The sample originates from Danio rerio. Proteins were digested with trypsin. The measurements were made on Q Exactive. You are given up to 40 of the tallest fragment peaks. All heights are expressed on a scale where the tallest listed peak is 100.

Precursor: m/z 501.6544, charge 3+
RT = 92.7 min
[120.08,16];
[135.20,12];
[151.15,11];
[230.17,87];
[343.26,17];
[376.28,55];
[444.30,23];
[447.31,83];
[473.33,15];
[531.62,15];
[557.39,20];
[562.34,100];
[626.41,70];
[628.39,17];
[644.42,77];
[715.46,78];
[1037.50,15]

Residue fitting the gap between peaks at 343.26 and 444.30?
That is a gap of 101.04, so it matches threonine (T) (residue mass 101.05).

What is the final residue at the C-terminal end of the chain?
Residue: lysine (K).

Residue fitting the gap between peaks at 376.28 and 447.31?
With a residue mass of 71.04, alanine (A) matches the gap of 71.03.

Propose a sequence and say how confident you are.
- (tmt)-LTLSALIDAK(tmt), 99%

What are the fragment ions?
230.17 tag ion
343.26 b_1
376.28 y_1
444.30 b_2
447.31 y_2
557.39 b_3
562.34 y_3
626.41 b_4-H2O
644.42 b_4
715.46 b_5

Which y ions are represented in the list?
y1, y2 and y3.

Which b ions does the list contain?
b1, b2, b3, b4 and b5.

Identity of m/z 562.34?
You are looking at y_3 at m/z 562.34, which corresponds to the last 3 residues (DAK), charge 1+.